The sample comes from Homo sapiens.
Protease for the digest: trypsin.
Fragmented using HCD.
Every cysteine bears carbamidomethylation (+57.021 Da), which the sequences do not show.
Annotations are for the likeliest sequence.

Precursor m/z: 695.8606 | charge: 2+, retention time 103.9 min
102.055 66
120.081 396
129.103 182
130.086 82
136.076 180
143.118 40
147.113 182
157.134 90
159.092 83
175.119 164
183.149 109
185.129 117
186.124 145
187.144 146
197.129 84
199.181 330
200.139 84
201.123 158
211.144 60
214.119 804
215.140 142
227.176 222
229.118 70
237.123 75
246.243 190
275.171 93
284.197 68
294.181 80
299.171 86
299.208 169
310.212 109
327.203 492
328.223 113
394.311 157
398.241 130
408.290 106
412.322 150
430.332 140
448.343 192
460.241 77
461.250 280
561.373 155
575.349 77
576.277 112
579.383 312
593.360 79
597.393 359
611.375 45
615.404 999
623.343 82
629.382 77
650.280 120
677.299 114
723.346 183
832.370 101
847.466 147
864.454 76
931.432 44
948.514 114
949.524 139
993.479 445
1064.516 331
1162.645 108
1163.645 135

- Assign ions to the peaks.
  147.113 is y1 +K, 275.171 is y3 +GA, 461.250 is y4 +W, 576.277 is y5 +D, 723.346 is y6 +F, 993.479 is y9 +GNV, 1064.516 is y10 +A, 214.119 is b2 +(carb)-GL, 327.203 is b3 +L, 398.241 is b4 +A, 129.103 is y1-H2O, 130.086 is y1-NH3, 200.139 is y2-H2O, 201.123 is y2-NH3, 186.124 is a2, 299.208 is a3, 120.081 is imm(F), 159.092 is imm(W)

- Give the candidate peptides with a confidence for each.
  (carb)-GLLAGNVFDWGAK (near certain, 99%)

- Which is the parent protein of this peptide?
  4'-phosphopantetheine phosphatase (PANK4, Q9NVE7), residues 560 to 572.

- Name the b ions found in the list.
  b2, b3 and b4.

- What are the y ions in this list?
  y1, y3, y4, y5, y6, y9 and y10.